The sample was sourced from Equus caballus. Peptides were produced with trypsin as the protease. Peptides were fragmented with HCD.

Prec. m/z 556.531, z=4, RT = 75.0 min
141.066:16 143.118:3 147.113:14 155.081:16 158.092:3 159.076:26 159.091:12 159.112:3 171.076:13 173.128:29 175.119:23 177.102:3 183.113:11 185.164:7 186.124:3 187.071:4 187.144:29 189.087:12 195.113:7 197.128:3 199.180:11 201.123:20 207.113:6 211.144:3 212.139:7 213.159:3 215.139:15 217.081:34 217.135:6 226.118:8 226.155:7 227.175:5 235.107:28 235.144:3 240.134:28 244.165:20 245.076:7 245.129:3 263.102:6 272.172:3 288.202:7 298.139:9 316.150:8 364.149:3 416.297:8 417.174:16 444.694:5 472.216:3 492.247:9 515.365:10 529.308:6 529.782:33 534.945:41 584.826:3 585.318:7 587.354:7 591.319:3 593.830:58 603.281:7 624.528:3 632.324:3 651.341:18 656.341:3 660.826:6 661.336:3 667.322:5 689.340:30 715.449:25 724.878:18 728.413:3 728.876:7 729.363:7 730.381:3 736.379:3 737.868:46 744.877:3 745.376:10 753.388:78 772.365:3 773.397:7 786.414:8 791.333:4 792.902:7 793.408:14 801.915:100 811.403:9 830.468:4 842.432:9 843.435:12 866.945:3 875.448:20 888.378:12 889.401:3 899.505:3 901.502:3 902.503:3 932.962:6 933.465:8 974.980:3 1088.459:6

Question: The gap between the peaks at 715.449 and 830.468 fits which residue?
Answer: Gap 115.019: aspartate (D), residue mass 115.027.

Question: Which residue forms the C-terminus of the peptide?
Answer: K (lysine).

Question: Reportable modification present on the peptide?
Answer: No, none.

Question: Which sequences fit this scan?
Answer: GTVTDFPGFDERADAEVLRK
ID confidence: 99%

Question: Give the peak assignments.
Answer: y14²⁺ at 801.92; y13²⁺ at 753.39; y10²⁺ at 593.83; y14³⁺ at 534.95; int TD at 217.08; int TV-CO at 173.13; int DF-CO at 235.11; b3-H2O at 240.13; b2 at 159.08; y6 at 715.45; int TV at 201.12; y15²⁺ at 875.45; y12²⁺ at 724.88; y11²⁺ at 651.34; int PG at 155.08; int DFPG at 417.17; b2-H2O at 141.07; y14-NH3²⁺ at 793.41; y1 at 147.11; int TD-CO at 189.09; int TV-H2O at 183.11; y4 at 515.37; y17⁴⁺ at 492.25; int VTD-H2O at 298.14; y16²⁺ isotope at 933.47; int VTD at 316.15; y3 at 416.30; y10-NH3²⁺ at 585.32; int VL-CO at 185.16; int DE at 245.08; y14-H2O²⁺ at 792.90; b6-H2O at 603.28; y9²⁺ at 529.31; int DF at 263.10; int FP-CO at 217.14; y16²⁺ at 932.96; y7 at 830.47; int AD at 187.07; int VL at 213.16; int FP at 245.13; y8 isotope at 902.50; y10-H2O²⁺ at 584.83; int TDF at 364.15; y8 at 901.50; int DERA at 472.22; y17-NH3²⁺ at 974.98; y13-NH3²⁺ at 744.88